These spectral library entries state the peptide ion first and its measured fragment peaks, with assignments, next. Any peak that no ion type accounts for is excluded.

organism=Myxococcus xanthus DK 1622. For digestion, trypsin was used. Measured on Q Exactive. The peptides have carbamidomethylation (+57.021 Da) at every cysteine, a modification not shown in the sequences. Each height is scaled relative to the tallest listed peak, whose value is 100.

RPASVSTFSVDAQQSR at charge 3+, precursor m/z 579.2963
120.081(100) "immonium F"
159.113(21) "internal SV-CO"
175.119(40) "y1"
187.108(13) "internal SV"
262.152(13) "y2"
390.209(16) "y3"
511.301(17) "b5"
518.270(24) "y4"
589.305(57) "y5"
598.332(14) "b6"
671.387(11) "a7"
681.368(27) "b7-H2O"
699.379(44) "b7"
704.332(100) "y6"
803.398(24) "y7"
846.446(20) "b8"
890.432(39) "y8"
915.467(30) "b9-H2O"
933.476(19) "b9"
Match confidence: confident, 99%

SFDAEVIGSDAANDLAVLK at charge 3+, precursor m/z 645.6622
143.118(16) "internal IG-CO"
147.113(32) "y1"
159.077(16) "internal DA-CO"
171.113(24) "internal IG"
185.165(28) "internal VI-CO"
187.072(31) "internal DA"
201.087(18) "internal AE"
201.123(25) "internal EV-CO"
207.113(100) "a2"
213.160(14) "internal VI"
229.119(16) "internal EV"
235.105(28) "b2"
260.087(15) "internal GSD"
260.196(27) "y2"
300.155(24) "internal AEV"
316.114(46) "internal DAE"
350.134(37) "b3"
359.265(19) "y3"
373.171(17) "internal IGSD"
415.182(27) "internal DAEV"
430.302(20) "y4"
532.203(27) "b5-H2O"
543.387(20) "y5"
550.214(24) "b5"
631.272(20) "b6-H2O"
649.282(35) "b6"
658.411(19) "y6"
772.458(50) "y7"
843.491(55) "y8"
914.536(28) "y9"
1173.613(29) "y12"
Match confidence: confident, 99%